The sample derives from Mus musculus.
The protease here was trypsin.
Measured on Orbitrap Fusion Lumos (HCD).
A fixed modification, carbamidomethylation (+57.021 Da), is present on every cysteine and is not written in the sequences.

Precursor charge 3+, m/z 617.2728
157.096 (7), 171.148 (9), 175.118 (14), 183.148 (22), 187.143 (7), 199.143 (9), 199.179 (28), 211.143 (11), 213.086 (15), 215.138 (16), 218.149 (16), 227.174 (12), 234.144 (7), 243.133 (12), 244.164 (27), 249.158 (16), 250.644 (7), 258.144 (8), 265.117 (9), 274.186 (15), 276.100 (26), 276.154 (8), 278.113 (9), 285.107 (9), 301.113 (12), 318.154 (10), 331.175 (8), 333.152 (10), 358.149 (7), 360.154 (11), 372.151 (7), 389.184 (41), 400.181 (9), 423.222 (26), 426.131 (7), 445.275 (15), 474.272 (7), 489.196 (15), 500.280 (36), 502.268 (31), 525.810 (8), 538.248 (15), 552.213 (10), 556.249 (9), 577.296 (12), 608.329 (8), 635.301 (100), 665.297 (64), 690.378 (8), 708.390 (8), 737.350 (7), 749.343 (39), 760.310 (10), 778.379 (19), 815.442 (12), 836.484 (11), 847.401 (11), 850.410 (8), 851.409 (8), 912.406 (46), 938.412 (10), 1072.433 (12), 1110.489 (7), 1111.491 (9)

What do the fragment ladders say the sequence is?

A neutral mass of 1848.797 Da follows from the precursor at m/z 617.2728 with charge 3+.

y ions, from the C-terminus, starting at water plus a proton (19.018):
y2 276.154: +257.136 = a gap that fits A + W, or E + K, or R + T (order open)
y3 423.222: +147.068 = F
y4 538.248: +115.026 = D
y5 635.301: +97.053 = P
y6 749.343: +114.042 = N
y7 912.406: +163.063 = Y
y8 1072.433: +160.027 = C(+57.02)
The gap from the last y ion to the whole peptide (MH+) is 777.37, which corresponds to a gap that this step does not resolve

b series from the N-terminal end, starting value H+ (1.007):
b2 276.100: +275.093 = a gap that fits M(+15.99) + Q (order open)
b3 389.184: +113.084 = L/I
b4 502.268: +113.084 = L/I
b5 665.297: +163.029 = M(+31.99)
b6 778.379: +113.082 = L/I
b7 938.412: +160.033 = C(+57.02)

That gives [275.093]LLM[+31.9898]LCYNPDF[257.136]; these steps do not settle the rest. Each L may be isoleucine.

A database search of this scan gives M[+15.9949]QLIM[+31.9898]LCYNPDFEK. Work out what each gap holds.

M[+15.9949]Q weighs 275.094, for the gap of 275.093.
EK weighs 257.138, for the gap of 257.136.
Whole peptide: calculated 1848.810 Da, measured 1848.797.

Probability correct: 90%
Peak assignments:
mz,ion
276.154,y2 +EK
423.222,y3 +F
538.248,y4 +D
635.301,y5 +P
318.154,y5(2+)
749.343,y6 +N
912.406,y7 +Y
1072.433,y8 +C
276.100,b2 +M[+15.9949]Q
389.184,b3 +L
502.268,b4 +I
665.297,b5 +M[+31.9898]
778.379,b6 +L
938.412,b7 +C
258.144,y2-18
474.272,a4
199.179,int(LI-28)
213.086,int(PD)
227.174,int(LI)
278.113,int(YN)
360.154,int(PDF)
489.196,int(PDFE)